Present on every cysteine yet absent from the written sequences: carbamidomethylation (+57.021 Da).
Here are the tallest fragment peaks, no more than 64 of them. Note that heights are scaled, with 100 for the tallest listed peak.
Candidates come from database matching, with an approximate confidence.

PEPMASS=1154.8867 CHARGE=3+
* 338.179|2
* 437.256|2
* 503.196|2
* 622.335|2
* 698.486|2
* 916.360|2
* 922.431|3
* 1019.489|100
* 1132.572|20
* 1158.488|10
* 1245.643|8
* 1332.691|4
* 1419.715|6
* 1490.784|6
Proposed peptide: M(+15.99)ANM(+15.99)DHAIEISEGDTVILASSLIPGNENAVYR (high, 90%)
Chemical formula: C146H236N40O53S2
Theoretical neutral mass: 3461.6443 Da
Precursor error: -1.7 ppm
Bond coverage: 12 of 31
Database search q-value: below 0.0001
Precursor neutral mass: 3461.638 Da
Residues the ladder does not order: M1-I8, E9-I10, S11-L18, G25-E27, N28-A29, Y31-R32
Identified fragments: 338.179 is y2+, 437.256 is y3+, 622.335 is y5+, 916.360 is b8+, 922.431 is y8+, 1019.489 is y9+, 1132.572 is y10+, 1158.488 is b10+, 1245.643 is y11+, 1332.691 is y12+, 1419.715 is y13+, 1490.784 is y14+

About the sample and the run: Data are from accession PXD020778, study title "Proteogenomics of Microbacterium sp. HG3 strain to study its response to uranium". Taxonomy: Microbacterium sp. Conditions of this sample: strain: HG3. The proteins underwent trypsin digestion. Measurements were performed with Q Exactive HF as the instrument.